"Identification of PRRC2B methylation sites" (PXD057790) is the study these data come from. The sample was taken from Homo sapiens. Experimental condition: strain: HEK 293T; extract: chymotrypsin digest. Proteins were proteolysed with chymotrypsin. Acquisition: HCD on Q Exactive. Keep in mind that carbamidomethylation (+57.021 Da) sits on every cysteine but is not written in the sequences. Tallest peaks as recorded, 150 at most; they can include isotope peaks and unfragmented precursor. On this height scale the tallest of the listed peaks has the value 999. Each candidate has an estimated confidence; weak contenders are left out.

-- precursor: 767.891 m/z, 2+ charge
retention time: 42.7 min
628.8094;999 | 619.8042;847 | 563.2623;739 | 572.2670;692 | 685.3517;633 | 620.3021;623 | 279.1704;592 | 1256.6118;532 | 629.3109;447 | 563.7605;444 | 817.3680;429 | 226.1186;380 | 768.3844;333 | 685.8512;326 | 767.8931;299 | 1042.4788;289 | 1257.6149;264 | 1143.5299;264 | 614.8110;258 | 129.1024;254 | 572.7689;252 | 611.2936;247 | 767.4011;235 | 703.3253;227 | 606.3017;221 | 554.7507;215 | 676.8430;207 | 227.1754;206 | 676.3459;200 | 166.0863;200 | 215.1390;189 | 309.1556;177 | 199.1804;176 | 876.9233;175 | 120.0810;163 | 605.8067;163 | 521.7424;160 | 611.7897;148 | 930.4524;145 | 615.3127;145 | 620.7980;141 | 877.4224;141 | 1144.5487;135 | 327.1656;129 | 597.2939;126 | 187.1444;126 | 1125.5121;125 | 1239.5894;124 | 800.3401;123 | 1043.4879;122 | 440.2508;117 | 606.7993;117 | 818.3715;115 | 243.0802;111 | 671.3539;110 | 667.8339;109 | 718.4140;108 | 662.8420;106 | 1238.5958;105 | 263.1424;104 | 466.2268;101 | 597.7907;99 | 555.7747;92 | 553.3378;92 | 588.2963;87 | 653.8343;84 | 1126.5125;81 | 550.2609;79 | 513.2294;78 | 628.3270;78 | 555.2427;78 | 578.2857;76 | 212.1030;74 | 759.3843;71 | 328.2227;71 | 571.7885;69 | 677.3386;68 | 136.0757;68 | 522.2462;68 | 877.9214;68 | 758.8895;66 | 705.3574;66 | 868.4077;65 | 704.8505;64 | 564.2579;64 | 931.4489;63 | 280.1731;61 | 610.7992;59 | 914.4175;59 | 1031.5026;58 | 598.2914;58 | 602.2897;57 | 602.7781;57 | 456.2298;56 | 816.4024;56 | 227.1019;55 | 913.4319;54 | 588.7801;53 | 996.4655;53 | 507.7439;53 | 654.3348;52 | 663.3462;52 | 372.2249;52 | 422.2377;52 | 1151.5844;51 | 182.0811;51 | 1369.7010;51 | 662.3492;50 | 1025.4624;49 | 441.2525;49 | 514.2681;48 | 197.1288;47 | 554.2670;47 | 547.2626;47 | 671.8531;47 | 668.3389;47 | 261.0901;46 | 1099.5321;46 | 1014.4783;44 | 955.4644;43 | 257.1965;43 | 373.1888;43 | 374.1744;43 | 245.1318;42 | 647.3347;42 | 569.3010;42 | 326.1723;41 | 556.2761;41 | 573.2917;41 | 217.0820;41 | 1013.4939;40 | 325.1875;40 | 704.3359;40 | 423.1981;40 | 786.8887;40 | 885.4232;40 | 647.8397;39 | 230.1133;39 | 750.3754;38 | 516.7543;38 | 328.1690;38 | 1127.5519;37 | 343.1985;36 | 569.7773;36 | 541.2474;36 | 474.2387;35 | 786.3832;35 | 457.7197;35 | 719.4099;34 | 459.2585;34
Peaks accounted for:
  120.0810 immonium F
  166.0863 y1
  187.1444 internal TL-CO
  197.1288 internal TL-H2O
  199.1804 internal LL-CO
  212.1030 internal NP
  215.1390 internal TL
  217.0820 internal SE
  226.1186 internal PQ
  227.1754 internal LL
  230.1133 internal QT
  257.1965 b2
  279.1704 y2
  280.1731 y2 13C
  309.1556 internal PQT-H2O
  325.1875 internal QTL-H2O
  327.1656 internal PQT
  328.1690 internal PQT 13C
  328.2227 internal TLL
  343.1985 internal QTL
  372.2249 b3
  440.2508 internal PQTL
  441.2525 internal PQTL 13C
  459.2585 b4
  513.2294 b9-NH3++
  521.7424 b9++
  522.2462 b9++ 13C
  553.3378 internal PQTLL
  563.2623 b10-H2O++
  563.7605 b10-H2O++ 13C
  564.2579 b10-H2O++ 13C2
  572.2670 b10++
  572.7689 b10++ 13C
  588.2963 b5
  619.8042 b11-H2O++
  620.3021 b11-H2O++ 13C
  620.7980 b11-H2O++ 13C2
  628.8094 b11++
  629.3109 b11++ 13C
  676.3459 b12-H2O++
  676.8430 b12-NH3++
  677.3386 b12-NH3++ 13C
  685.3517 b12++
  685.8512 b12++ 13C
  703.3253 b6
  718.4140 y6
  758.8895 p-H2O++
  759.3843 p-NH3++
  767.8931 p++
  800.3401 b7-NH3
  817.3680 b7
  818.3715 b7 13C
  914.4175 b8
  930.4524 y8-NH3
  931.4489 y8-NH3 13C
  1014.4783 a9
  1025.4624 b9-NH3
  1042.4788 b9
  1043.4879 b9 13C
  1125.5121 b10-H2O
  1126.5125 b10-H2O 13C
  1143.5299 b10
  1238.5958 b11-H2O
  1239.5894 b11-NH3
  1256.6118 b11
  1257.6149 b11 13C
  1369.7010 b12
Sequence: KKDSEDNPQTLLF
Posterior probability: 0.99
Calculated mass: 1533.7675 Da
Intensity explained: 67%
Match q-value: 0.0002
Organism: Homo sapiens
Precursor neutral mass: 1533.767 Da